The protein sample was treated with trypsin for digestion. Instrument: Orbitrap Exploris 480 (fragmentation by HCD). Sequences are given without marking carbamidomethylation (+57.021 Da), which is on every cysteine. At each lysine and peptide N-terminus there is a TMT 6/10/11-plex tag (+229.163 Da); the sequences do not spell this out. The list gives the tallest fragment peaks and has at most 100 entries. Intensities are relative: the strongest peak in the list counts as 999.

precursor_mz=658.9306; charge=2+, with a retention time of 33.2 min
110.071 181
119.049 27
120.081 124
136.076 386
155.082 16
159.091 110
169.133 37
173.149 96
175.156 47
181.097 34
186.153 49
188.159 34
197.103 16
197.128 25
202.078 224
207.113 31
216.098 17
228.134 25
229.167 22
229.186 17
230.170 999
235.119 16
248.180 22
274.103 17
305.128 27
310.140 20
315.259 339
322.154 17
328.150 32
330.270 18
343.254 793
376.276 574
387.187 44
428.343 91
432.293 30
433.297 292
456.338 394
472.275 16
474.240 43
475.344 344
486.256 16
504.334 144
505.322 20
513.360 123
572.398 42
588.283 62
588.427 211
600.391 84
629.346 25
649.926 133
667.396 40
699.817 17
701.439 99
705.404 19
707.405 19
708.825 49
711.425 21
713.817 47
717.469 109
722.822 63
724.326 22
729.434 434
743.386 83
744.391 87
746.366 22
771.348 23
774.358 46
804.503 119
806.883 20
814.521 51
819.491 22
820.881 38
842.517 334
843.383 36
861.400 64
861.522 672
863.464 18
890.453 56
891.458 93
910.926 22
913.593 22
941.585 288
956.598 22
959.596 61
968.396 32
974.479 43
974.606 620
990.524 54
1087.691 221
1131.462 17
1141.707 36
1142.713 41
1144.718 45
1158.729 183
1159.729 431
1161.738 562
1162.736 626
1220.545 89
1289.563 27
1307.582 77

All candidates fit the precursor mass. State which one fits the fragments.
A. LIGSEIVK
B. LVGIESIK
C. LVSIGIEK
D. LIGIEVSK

Candidate A. Matches among the b and y ions: 14 for A, 4 for B, 5 for C and 8 for D.

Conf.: near certain, 99%
Ion assignments: 230.170 [cleaved tag]; 274.103 [internal-GSE]; 315.259 [a1]; 343.254 [b1]; 376.276 [y1]; 387.187 [internal-IGSE]; 428.343 [a2]; 456.338 [b2]; 475.344 [y2]; 513.360 [b3]; 572.398 [a4]; 588.427 [y3]; 600.391 [b4]; 649.926 [prec-H2O^2]; 701.439 [a5]; 711.425 [b5-H2O]; 717.469 [y4]; 729.434 [b5]; 804.503 [y5]; 814.521 [a6]; 842.517 [b6]; 861.522 [y6]; 913.593 [a7]; 941.585 [b7]; 956.598 [y7-H2O]; 974.606 [y7]